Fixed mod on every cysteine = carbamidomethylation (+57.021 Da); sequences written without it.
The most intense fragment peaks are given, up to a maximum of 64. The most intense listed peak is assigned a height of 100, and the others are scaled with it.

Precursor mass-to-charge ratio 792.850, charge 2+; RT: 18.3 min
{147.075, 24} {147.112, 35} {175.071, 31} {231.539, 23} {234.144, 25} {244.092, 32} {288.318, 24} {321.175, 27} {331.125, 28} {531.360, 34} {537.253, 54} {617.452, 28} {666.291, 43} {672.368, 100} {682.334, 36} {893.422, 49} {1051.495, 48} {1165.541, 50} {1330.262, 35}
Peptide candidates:
  SSSSANGTVQEDTSSK [high, 99%]
PTMs: none | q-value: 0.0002 | Source protein: Serine/threonine-protein kinase SKY1 (SKY1, Q03656) | Precursor neutral mass: 1583.685 Da | Stretches of unproven order: S3-A5, G7-T8, V9-Q10, D12-T13
Assigned peaks: 147.075 [a_2] | 147.112 [y_1] | 175.071 [b_2] | 234.144 [y_2] | 244.092 [b_3-H2O] | 321.175 [y_3] | 331.125 [b_4-H2O] | 537.253 [y_5] | 666.291 [y_6] | 893.422 [y_8] | 1051.495 [y_10] | 1165.541 [y_11]

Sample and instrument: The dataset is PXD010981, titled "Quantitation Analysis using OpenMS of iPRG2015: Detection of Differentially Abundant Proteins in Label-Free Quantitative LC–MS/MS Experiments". The sample under study is from Saccharomyces cerevisiae. Experimental condition: strain: S288c (ATCC 204508); material: tryptic digest of whole cells with spiked-in protein digests; spike-in mixture: sample 1. Enzymatic digestion was performed using trypsin. Fragmentation: HCD; instrument: Q Exactive.